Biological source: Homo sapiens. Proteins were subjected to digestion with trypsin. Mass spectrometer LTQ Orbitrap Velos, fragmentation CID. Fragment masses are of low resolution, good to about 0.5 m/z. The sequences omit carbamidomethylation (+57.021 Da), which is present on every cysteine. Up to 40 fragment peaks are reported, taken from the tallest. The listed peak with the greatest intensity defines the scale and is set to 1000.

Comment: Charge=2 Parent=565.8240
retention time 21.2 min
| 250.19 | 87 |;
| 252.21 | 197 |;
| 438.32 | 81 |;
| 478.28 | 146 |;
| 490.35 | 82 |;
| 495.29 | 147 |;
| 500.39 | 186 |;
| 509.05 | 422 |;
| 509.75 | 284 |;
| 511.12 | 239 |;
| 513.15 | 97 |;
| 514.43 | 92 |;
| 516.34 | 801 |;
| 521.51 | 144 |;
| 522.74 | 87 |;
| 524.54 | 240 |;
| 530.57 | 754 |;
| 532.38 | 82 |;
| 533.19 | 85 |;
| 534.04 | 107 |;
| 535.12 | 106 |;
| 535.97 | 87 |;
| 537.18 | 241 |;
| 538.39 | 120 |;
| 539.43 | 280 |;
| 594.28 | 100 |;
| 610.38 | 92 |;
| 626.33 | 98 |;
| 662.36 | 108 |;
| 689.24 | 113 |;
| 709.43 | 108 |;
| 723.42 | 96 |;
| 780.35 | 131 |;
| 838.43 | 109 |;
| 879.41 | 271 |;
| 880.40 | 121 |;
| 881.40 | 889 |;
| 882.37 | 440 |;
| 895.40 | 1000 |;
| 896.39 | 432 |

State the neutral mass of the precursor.
1129.633 Da, calculated as (m/z − 1.00728) × 2.

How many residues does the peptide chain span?
The peptide is 11 residues long.

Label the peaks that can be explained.
252.21 → y2 +PK(+8.01)
495.29 → y5 +VSG
610.38 → y6 +D
709.43 → y7 +V
881.40 → y9 +GD
250.19 → b2 +LK(+8.01)
879.41 → b9
478.28 → y5-NH3
880.40 → b9 isotope
882.37 → y9 isotope

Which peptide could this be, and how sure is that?
LK(+8.01)GDVDVSGPK(+8.01) 99%

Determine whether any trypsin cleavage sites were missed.
None were missed.